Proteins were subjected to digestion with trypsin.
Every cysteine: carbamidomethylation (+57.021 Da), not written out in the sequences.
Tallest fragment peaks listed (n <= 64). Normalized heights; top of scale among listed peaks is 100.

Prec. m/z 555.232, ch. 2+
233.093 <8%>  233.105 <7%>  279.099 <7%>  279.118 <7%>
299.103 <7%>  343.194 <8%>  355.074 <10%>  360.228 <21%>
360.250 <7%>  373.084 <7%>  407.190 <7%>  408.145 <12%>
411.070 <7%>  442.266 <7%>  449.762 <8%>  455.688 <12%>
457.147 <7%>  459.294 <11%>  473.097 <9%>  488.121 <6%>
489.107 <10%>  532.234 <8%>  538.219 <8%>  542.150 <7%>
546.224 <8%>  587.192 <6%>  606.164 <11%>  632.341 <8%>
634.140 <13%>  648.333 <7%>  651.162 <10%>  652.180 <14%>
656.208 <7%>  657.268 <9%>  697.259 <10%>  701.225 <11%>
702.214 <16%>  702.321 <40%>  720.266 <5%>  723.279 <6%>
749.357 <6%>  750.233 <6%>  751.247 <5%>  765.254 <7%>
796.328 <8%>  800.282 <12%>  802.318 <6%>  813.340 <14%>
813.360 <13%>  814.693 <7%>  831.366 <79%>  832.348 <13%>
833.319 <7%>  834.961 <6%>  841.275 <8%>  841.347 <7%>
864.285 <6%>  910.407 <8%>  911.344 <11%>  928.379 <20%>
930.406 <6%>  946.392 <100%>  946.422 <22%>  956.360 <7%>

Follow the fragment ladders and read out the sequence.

Precursor m/z = 555.232, charge = 2+, neutral mass = 1108.449 Da.

y series, reading in from the C-terminus, initial value water plus a proton (19.018):
y? 360.228: +341.210 = an unassigned stretch
y? 459.294: +99.066 = V
y? 702.321: +243.027 = Y(+79.97)
y? 831.366: +129.045 = E
y? 946.392: +115.026 = D
Step from the final y ion to the whole peptide (MH+): 163.06 = Y

The b series is read from the N-terminus and starts from a proton (1.007):
b2 279.099: +278.092 = a gap, perhaps D + Y, or F + M, or M + M(+15.99)
b3 408.145: +129.046 = E
b4 651.162: +243.017 = Y(+79.97)
b5 750.233: +99.071 = V
b6 864.285: +114.052 = N
Difference between MH+ less water and the last b ion: 227.16 = a gap, perhaps K + V

Sequence with mass gaps: YDEY(+79.97)VN[227.16].

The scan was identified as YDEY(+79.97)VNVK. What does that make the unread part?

VK accounts for the 227.16 gap (calc. 227.163).
The whole peptide comes to 1108.448 Da, against 1108.449 measured.

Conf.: 0.99
Peak labels:
360.228 → y3
459.294 → y4
702.321 → y5
831.366 → y6
946.392 → y7
279.099 → b2
408.145 → b3
651.162 → b4
750.233 → b5
864.285 → b6
343.194 → y3-NH3
442.266 → y4-NH3
813.360 → y6-H2O
928.379 → y7-H2O
546.224 → p-H2O 2+
457.147 → Y(+79.97)VN internal